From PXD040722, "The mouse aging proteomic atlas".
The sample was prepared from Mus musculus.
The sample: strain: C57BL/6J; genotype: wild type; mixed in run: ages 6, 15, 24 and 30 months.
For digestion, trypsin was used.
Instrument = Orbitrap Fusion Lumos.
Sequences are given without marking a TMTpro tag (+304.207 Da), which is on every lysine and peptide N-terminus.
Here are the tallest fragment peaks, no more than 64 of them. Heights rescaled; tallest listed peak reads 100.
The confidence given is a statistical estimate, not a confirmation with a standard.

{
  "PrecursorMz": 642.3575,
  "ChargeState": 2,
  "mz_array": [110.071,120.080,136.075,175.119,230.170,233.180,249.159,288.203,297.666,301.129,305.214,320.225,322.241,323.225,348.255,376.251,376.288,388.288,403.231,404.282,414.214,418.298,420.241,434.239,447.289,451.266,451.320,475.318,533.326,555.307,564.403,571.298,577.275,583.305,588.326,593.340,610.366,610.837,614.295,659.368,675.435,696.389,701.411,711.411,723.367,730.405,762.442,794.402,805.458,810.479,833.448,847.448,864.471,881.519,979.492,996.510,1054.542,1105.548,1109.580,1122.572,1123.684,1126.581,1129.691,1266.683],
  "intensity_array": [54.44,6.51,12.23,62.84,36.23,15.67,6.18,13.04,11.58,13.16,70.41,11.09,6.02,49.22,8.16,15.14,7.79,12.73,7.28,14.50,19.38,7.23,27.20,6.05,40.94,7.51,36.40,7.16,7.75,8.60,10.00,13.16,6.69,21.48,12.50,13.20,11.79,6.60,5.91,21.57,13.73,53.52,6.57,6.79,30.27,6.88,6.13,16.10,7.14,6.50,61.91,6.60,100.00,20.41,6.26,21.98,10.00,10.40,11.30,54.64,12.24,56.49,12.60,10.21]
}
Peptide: DYLHYIR - 0.99
PTMs: only the fixed ones | Formula: C54[13C]7H91N13[15N]2O15 | Monoisotopic mass: 1282.6995 Da | Precursor mass error: +0.8 ppm | Explained intensity: 46% | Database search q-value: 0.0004 | Precursor neutral mass: 1282.700 Da | Order taken from the database: none
Peaks accounted for: 864.471 y6; 305.214 tag ion; 175.119 y1; 833.448 b4; 110.071 H immonium; 696.389 b3; 420.241 b1; 996.510 b5; 583.305 b2; 414.214 int(YLH); 571.298 y4-NH3; 288.203 y2; 588.326 y4; 136.075 Y immonium; 451.266 y3; 805.458 a4; 577.275 int(YLHY); 847.448 y6-NH3; 701.411 y5; 434.239 y3-NH3